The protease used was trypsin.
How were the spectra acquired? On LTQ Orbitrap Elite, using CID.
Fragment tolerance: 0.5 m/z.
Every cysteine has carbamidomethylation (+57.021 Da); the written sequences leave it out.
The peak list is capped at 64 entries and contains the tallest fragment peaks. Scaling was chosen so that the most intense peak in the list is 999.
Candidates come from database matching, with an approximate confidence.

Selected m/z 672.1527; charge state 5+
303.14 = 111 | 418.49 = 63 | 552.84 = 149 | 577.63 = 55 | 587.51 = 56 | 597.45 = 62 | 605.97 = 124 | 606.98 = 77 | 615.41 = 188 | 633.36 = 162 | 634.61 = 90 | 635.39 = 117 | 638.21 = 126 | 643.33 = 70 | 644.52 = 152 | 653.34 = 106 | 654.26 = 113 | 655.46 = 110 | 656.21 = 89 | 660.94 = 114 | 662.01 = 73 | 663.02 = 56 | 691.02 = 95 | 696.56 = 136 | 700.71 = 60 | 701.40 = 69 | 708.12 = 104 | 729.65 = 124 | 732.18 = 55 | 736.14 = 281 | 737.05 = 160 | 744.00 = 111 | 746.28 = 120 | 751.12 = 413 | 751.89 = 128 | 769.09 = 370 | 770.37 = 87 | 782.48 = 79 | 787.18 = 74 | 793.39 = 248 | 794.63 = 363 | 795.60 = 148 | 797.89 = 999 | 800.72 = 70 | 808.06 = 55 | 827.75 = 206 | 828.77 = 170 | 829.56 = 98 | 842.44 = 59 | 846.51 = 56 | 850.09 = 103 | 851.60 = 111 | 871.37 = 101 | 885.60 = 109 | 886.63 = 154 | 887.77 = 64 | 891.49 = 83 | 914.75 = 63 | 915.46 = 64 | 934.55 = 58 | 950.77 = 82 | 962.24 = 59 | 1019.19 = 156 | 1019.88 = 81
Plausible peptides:
* GLDASIEHDIVHGLQALPSRIEQMLSQDKR, probable, 90%
Modifications: none
Chemical formula: C143H238N44O47S
Monoisotopic mass: 3355.7307 Da
Error: -1.1 ppm
Intensity explained: 22%
Bond coverage: 8 of 29
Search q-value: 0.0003
Measured neutral mass: 3355.727 Da
Residues the ladder does not order: G1-E7, H8-H12, G13-L14, A16-L17, P18-M24, S26-D28, K29-R30
Explained peaks:
303.14 = 111 [y2] | 418.49 = 63 [?] | 552.84 = 149 [?] | 577.63 = 55 [?] | 587.51 = 56 [?] | 597.45 = 62 [?] | 605.97 = 124 [?] | 606.98 = 77 [?] | 615.41 = 188 [?] | 633.36 = 162 [y5] | 634.61 = 90 [?] | 635.39 = 117 [?] | 638.21 = 126 [?] | 643.33 = 70 [?] | 644.52 = 152 [b12²⁺] | 653.34 = 106 [?] | 654.26 = 113 [?] | 655.46 = 110 [?] | 656.21 = 89 [?] | 660.94 = 114 [?] | 662.01 = 73 [?] | 663.02 = 56 [?] | 691.02 = 95 [y18³⁺] | 696.56 = 136 [?] | 700.71 = 60 [?] | 701.40 = 69 [?] | 708.12 = 104 [?] | 729.65 = 124 [b14²⁺] | 732.18 = 55 [?] | 736.14 = 281 [?] | 737.05 = 160 [?] | 744.00 = 111 [?] | 746.28 = 120 [y6] | 751.12 = 413 [?] | 751.89 = 128 [?] | 769.09 = 370 [?] | 770.37 = 87 [?] | 782.48 = 79 [?] | 787.18 = 74 [?] | 793.39 = 248 [b15²⁺] | 794.63 = 363 [y13²⁺] | 795.60 = 148 [?] | 797.89 = 999 [?] | 800.72 = 70 [?] | 808.06 = 55 [?] | 827.75 = 206 [?] | 828.77 = 170 [?] | 829.56 = 98 [?] | 842.44 = 59 [?] | 846.51 = 56 [?] | 850.09 = 103 [?] | 851.60 = 111 [?] | 871.37 = 101 [b24³⁺] | 885.60 = 109 [b17²⁺] | 886.63 = 154 [y15²⁺] | 887.77 = 64 [?] | 891.49 = 83 [y23³⁺] | 914.75 = 63 [?] | 915.46 = 64 [?] | 934.55 = 58 [?] | 950.77 = 82 [y16²⁺] | 962.24 = 59 [?] | 1019.19 = 156 [?] | 1019.88 = 81 [?]